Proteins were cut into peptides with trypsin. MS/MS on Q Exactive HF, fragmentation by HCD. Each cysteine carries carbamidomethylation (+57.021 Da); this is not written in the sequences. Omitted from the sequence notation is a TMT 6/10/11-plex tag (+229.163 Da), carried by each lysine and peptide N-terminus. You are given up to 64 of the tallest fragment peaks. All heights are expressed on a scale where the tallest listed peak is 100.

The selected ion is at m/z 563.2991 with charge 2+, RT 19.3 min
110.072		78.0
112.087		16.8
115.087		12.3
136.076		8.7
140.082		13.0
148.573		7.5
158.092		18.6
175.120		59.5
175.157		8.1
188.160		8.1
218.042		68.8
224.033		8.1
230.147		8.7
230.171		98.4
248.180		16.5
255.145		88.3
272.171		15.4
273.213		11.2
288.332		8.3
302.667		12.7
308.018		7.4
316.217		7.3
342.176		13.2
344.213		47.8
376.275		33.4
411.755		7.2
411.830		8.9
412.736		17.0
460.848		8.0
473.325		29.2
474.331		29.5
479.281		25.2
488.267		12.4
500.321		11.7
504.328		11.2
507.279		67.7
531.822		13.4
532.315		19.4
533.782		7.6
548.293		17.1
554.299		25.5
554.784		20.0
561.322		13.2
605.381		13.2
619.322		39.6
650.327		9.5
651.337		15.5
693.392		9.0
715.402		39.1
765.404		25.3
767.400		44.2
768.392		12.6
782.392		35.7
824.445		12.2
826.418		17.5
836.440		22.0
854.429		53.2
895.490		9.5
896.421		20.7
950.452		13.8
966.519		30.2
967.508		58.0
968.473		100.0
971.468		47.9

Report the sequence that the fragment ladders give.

Given a precursor m/z of 563.2991 and a charge of 2+, the neutral mass equals 1124.584 Da.

In the y series, reading runs from the C-terminus and begins at water plus a proton (19.018):
y1 175.120: +156.102 = R
y2 272.171: +97.051 = P
y? 619.322: +347.151 = residues not identified by this step
y? 782.392: +163.070 = Y
Step from the final y ion to the whole peptide (MH+): 343.20 = N with the terminal +229.16

Beginning at a proton (1.007), read the b ions from the N-terminus:
b1 344.213: +343.206 = N with the terminal +229.16
b2 507.279: +163.066 = Y
b4 767.400: +260.121 = possibly L/I + M(+15.99), or P + Y
b5 854.429: +87.029 = S
MH+ less water exceeds the last b ion by 253.15, corresponding to possibly P + R

From these steps alone: NY<gap 260.121>SPR.

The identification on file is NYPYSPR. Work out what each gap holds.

Gap 260.121 -> PY (260.116)
Peptide mass: 1124.582 Da (calculated).

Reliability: 98%
Peak annotations:
230.171 whole tag
255.145 y2-NH3
507.279 b2
175.120 y1
854.429 b5
344.213 b1
767.400 b4
619.322 y5
782.392 y6
554.299 precursor-H2O++
479.281 a2
554.784 precursor-NH3++
158.092 y1-NH3
112.087 R-NH3 immonium
272.171 y2
342.176 y3-NH3
136.076 Y immonium
316.217 a1